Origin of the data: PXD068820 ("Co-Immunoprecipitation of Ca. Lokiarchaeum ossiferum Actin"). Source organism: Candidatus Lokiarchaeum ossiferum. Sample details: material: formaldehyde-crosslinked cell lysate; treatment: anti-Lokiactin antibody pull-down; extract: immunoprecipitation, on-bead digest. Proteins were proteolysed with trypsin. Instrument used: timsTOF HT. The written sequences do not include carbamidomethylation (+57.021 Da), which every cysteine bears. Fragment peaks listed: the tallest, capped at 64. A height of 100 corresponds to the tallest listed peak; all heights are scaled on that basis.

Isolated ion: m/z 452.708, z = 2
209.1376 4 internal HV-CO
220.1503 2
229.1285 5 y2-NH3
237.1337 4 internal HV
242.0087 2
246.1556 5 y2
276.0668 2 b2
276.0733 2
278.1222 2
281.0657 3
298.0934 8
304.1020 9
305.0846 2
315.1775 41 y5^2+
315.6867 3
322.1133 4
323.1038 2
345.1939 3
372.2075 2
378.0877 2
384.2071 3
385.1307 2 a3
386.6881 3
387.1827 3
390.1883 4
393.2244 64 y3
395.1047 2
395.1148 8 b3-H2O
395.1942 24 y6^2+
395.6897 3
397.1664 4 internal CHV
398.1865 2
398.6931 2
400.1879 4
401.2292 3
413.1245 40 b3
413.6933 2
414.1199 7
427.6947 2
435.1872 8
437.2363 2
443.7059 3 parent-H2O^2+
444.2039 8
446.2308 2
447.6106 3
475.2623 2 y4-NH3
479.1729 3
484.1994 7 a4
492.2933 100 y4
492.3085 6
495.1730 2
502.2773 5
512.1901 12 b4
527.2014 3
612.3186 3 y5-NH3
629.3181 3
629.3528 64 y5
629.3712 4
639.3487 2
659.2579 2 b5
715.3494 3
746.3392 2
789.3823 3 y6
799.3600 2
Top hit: DCHVFAR
Assignment confidence: confident, 99%
Competing matches: n/a
Modifications: only the fixed ones
Bond coverage: 5 of 6
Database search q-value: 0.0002
Order not shown by the fragments: A6-R7